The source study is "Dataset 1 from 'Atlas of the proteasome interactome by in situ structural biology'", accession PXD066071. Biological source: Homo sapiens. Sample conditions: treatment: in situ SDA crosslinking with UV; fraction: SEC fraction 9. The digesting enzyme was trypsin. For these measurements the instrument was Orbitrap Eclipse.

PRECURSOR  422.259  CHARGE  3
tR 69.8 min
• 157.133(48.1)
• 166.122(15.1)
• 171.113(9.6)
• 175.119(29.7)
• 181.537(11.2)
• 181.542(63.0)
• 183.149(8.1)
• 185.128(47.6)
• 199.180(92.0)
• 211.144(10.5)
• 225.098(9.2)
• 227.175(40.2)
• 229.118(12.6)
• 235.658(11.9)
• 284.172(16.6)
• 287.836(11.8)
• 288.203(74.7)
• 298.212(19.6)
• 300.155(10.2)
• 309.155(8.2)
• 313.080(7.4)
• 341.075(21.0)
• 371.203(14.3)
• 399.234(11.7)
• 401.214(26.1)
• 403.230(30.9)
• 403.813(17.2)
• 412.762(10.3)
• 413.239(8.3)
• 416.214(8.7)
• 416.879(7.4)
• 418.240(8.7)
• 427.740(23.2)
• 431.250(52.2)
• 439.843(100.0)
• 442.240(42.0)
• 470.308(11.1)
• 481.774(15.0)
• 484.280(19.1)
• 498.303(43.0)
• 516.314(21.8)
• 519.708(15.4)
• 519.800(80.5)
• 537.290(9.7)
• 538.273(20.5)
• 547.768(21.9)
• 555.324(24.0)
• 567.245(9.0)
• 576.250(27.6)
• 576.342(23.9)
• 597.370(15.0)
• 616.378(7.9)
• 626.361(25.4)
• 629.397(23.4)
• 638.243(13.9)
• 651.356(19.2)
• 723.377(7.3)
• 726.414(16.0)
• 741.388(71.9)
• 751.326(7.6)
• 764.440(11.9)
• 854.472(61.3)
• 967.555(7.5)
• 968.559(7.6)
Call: LLALLDALASHK [secure, 99%]
Calculated mass: 1263.7551 Da
Intensity explained: 38%
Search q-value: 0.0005
Neutral mass: 1263.755 Da
Residues whose order the peaks leave open: H11-K12
Ion assignments:
• 157.133(48.1) [?]
• 166.122(15.1) [?]
• 171.113(9.6) [?]
• 175.119(29.7) [?]
• 181.537(11.2) [?]
• 181.542(63.0) [?]
• 183.149(8.1) [?]
• 185.128(47.6) [?]
• 199.180(92.0) [a2]
• 211.144(10.5) [?]
• 225.098(9.2) [?]
• 227.175(40.2) [b2]
• 229.118(12.6) [?]
• 235.658(11.9) [?]
• 284.172(16.6) [y2]
• 287.836(11.8) [?]
• 288.203(74.7) [?]
• 298.212(19.6) [b3]
• 300.155(10.2) [internal LDA]
• 309.155(8.2) [?]
• 313.080(7.4) [?]
• 341.075(21.0) [?]
• 371.203(14.3) [y3]
• 399.234(11.7) [?]
• 401.214(26.1) [?]
• 403.230(30.9) [?]
• 403.813(17.2) [?]
• 412.762(10.3) [?]
• 413.239(8.3) [internal ALLD]
• 416.214(8.7) [?]
• 416.879(7.4) [?]
• 418.240(8.7) [?]
• 427.740(23.2) [y8++]
• 431.250(52.2) [?]
• 439.843(100.0) [?]
• 442.240(42.0) [y4]
• 470.308(11.1) [?]
• 481.774(15.0) [?]
• 484.280(19.1) [y9++]
• 498.303(43.0) [?]
• 516.314(21.8) [?]
• 519.708(15.4) [?]
• 519.800(80.5) [y10++]
• 537.290(9.7) [?]
• 538.273(20.5) [?]
• 547.768(21.9) [?]
• 555.324(24.0) [y5]
• 567.245(9.0) [?]
• 576.250(27.6) [?]
• 576.342(23.9) [y11++]
• 597.370(15.0) [?]
• 616.378(7.9) [?]
• 626.361(25.4) [y6]
• 629.397(23.4) [?]
• 638.243(13.9) [?]
• 651.356(19.2) [?]
• 723.377(7.3) [y7-H2O]
• 726.414(16.0) [?]
• 741.388(71.9) [y7]
• 751.326(7.6) [?]
• 764.440(11.9) [?]
• 854.472(61.3) [y8]
• 967.555(7.5) [y9]
• 968.559(7.6) [y9 iso1]